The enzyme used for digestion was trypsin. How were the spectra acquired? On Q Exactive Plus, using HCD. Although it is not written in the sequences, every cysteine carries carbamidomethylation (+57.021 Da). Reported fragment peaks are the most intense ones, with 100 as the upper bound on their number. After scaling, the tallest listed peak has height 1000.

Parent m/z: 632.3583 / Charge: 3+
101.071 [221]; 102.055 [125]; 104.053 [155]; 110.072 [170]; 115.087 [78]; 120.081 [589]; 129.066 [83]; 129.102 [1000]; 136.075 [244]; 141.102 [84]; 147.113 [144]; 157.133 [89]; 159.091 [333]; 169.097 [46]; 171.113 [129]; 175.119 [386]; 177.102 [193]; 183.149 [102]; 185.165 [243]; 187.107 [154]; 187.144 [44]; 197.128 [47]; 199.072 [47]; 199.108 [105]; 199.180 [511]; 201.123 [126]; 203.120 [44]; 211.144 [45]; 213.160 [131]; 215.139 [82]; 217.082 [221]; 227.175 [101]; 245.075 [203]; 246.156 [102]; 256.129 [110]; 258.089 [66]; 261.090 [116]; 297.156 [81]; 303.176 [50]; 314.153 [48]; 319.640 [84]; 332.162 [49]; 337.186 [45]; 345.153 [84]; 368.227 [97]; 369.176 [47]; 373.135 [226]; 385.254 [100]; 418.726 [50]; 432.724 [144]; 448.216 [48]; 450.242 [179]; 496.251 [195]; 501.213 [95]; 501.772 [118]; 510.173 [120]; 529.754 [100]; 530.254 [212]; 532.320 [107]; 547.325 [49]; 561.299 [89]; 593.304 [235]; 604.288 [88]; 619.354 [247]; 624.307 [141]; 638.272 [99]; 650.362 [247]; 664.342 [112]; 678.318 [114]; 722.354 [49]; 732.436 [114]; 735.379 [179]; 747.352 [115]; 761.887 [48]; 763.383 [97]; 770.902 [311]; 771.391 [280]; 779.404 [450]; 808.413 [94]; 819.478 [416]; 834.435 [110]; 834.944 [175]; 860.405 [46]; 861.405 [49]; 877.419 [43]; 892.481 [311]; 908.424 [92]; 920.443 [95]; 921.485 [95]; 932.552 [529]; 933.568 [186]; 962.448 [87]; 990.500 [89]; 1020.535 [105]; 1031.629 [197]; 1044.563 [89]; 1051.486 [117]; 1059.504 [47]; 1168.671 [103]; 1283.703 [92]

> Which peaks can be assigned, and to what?
110.072: immonium H
120.081: immonium F
175.119: y1
199.180: a2
227.175: b2
368.227: y3-NH3
385.254: y3
432.724: b7++
501.213: int(KPCN(+0.98))
510.173: int(PCN(+0.98)H)
532.320: y4
619.354: y5
732.436: y6
761.887: y13-H2O++
770.902: y13++
819.478: y7
834.944: y14++
932.552: y8
1031.629: y9
1168.671: y10
1283.703: y11

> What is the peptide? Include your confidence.
IIKPCN(+0.98)HVLSLSFPIR
Probability correct: 95%